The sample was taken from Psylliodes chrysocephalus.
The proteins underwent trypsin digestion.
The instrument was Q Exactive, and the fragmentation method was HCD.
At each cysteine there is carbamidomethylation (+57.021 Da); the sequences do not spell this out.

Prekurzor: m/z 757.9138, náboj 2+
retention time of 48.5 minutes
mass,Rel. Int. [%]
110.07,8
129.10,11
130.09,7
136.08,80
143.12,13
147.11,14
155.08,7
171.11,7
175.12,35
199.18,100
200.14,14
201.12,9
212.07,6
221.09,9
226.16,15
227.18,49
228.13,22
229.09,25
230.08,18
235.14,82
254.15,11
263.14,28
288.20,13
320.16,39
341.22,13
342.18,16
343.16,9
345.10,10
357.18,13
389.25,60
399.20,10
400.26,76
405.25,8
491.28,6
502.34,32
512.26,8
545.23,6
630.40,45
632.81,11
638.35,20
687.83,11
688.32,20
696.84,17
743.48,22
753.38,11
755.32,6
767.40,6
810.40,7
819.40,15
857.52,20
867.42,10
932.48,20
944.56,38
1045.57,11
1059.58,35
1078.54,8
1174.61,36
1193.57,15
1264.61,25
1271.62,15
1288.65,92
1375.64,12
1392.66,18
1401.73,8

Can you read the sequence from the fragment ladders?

For the precursor at m/z 757.9138 in charge state 2+, the neutral mass is 1513.813 Da.

The y series goes from the C-terminus, and its starting value is water plus a proton (19.018):
y1 175.12: +156.10 = R
y2 288.20: +113.08 = L/I
y3 389.25: +101.05 = T
y4 502.34: +113.09 = L/I
y5 630.40: +128.06 = Q
y6 743.48: +113.08 = L/I
y7 857.52: +114.04 = N
y8 944.56: +87.04 = S
y9 1059.58: +115.02 = D
y10 1174.61: +115.03 = D
y11 1288.65: +114.04 = N
y12 1401.73: +113.08 = L/I
MH+ minus the last y ion: 113.09 = L/I

The b ions, taken from the N-terminus, build up from a proton (1.007):
b2 227.18: +226.17 = a gap consistent with L/I + L/I
b3 341.22: +114.04 = N

The sequence assigned to this spectrum is ILNDDSNLQITIR, and its computed mass is 1513.810 Da. The mass differences alone cannot distinguish L from I.

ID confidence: 99%
Identified fragments: y1+ at 175.12, a2+ at 199.18, int. LN-CO at 200.14, b2+ at 227.18, int. LN at 228.13, int. ND at 230.08, y2+ at 288.20, b3+ at 341.22, int. LND at 343.16, int. NDD at 345.10, y3+ at 389.25, y4+ at 502.34, y5+ at 630.40, y6+ at 743.48, b7-NH3+ at 755.32, y7+ at 857.52, b8-H2O+ at 867.42, y8+ at 944.56, y9+ at 1059.58, y10+ at 1174.61, y11-NH3+ at 1271.62, y11+ at 1288.65, y12+ at 1401.73